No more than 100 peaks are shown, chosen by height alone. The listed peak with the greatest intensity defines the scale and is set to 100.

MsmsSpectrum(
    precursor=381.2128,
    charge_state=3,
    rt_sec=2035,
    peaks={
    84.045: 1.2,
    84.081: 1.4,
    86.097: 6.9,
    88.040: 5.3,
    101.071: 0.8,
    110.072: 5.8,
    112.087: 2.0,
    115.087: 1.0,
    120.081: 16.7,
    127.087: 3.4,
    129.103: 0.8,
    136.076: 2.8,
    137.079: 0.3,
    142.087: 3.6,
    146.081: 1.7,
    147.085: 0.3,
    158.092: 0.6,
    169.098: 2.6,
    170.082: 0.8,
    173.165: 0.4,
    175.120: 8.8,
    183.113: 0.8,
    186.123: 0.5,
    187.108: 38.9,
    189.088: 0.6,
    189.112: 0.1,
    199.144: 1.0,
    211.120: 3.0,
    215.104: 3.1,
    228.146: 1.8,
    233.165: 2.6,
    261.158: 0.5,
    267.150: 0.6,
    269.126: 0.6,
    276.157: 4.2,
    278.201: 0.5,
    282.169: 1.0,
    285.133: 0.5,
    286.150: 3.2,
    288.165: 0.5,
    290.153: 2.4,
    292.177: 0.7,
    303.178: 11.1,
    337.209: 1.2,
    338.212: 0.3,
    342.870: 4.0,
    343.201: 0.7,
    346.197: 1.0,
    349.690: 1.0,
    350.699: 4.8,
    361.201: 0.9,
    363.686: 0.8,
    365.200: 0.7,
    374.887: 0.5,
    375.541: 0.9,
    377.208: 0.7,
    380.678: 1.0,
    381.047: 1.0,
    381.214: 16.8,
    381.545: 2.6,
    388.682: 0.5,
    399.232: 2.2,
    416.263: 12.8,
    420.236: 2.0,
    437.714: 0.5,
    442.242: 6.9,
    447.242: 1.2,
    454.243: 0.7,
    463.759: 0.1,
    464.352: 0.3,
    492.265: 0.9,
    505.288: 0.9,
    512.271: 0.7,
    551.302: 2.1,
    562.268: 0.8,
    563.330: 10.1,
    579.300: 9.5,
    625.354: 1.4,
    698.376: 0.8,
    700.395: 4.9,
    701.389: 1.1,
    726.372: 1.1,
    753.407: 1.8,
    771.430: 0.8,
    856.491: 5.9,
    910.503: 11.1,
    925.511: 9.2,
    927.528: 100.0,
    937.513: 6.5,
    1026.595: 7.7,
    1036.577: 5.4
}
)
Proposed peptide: DVARHFIQR (very strong, 99%)
Modified residues: none
Chemical formula: C50H80N18O13
Monoisotopic mass: 1140.6152 Da
Error: +1.2 ppm
Protein: Phospholipase D1 (PLD1, Q13393)
Neutral mass: 1140.617 Da
Peak assignments: 84.05: imm Q-NH3, 86.10: imm L/I, 88.04: a1, 101.07: imm Q, 110.07: imm H, 112.09: imm R-NH3, 120.08: imm F, 158.09: y1-NH3, 175.12: y1, 187.11: a2, 215.10: b2, 228.15: int. AR, 233.17: int. FI-CO, 261.16: int. FI, 282.17: y4++, 285.13: int. HF, 286.15: y2-NH3, 290.15: b5++, 303.18: y2, 342.87: y8+++, 343.20: y8+++ 13C, 350.70: y5++, 363.69: b6++, 375.54: p-NH3+++, 381.21: p+++, 381.55: p+++ 13C, 399.23: y3-NH3, 416.26: y3, 420.24: b7++, 442.24: b4, 505.29: y8-NH3++, 512.27: int. ARHF, 551.30: a5, 562.27: b5-NH3, 563.33: y4, 579.30: b5, 698.38: a6, 700.40: y5, 726.37: b6, 856.49: y6, 910.50: y7-NH3, 927.53: y7, 1026.60: y8

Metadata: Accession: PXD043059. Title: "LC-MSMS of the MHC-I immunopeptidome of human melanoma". Origin (species): Homo sapiens. Experimental condition: extract: MHC class I immunoprecipitated peptides. No protease was used to prepare these peptides. Run on orbitrap.